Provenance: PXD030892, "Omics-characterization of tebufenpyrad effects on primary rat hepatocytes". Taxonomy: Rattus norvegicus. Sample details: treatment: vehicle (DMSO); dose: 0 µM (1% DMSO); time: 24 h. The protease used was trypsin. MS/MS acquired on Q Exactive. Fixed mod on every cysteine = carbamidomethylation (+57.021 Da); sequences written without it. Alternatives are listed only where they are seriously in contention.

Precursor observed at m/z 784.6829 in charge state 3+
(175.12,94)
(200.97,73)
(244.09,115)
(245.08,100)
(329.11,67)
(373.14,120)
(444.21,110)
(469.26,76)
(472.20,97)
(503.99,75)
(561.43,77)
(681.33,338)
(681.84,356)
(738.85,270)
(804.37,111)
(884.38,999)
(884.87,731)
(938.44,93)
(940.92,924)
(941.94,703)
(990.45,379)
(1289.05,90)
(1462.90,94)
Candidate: AGDEVICMDEVYGGTNRYFR
Confidence: 0.90
Mods: only the fixed ones
Calculated monoisotopic mass: 2351.0311 Da
Mass error: -1.8 ppm
Bond coverage: 8 of 19
Source protein: Cystathionine gamma-lyase (Cth, P18757)
Location: 102-121
Organism: Rattus norvegicus
Neutral mass: 2351.027 Da
Annotated peaks:
175.12,y(1)+
244.09,b(3)+
373.14,b(4)+
472.20,b(5)+
681.33,y(11)++
681.84,y(11)++ isotope
738.85,y(12)++
804.37,y(13)++
884.38,y(14)++
940.92,y(15)++
990.45,y(16)++